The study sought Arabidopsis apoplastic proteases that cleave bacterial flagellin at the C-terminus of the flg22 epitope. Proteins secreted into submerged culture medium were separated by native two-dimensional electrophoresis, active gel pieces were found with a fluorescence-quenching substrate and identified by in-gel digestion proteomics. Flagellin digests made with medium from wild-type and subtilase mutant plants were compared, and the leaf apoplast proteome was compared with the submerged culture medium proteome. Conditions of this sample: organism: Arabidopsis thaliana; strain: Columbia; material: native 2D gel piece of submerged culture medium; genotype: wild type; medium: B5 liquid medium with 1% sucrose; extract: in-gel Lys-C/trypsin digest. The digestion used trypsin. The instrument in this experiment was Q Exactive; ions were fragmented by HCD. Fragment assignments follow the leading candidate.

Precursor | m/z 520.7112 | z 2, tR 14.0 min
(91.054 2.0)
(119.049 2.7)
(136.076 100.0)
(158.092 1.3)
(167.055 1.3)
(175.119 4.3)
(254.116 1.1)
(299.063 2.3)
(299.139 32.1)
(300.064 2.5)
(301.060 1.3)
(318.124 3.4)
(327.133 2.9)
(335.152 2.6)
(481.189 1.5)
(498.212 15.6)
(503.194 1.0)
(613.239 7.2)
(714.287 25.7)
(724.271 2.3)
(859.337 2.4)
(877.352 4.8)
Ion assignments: y1 +R = 175.119, y2 +C(+57.02) = 335.152, y3 +Y = 498.212, y4 +D = 613.239, y5 +T = 714.287, y6 +Y = 877.352, b2 +YY = 327.133, y1-NH3 = 158.092, y2-NH3 = 318.124, y3-NH3 = 481.189, y6-H2O = 859.337, a2 = 299.139, imm(Y) = 136.076
Proposed sequence: YYTDYC(+57.02)R, 0.99
Modified residues: carbamidomethylation on C6
Share of listed intensity explained: 93%
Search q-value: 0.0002
Observed mass: 1039.408 Da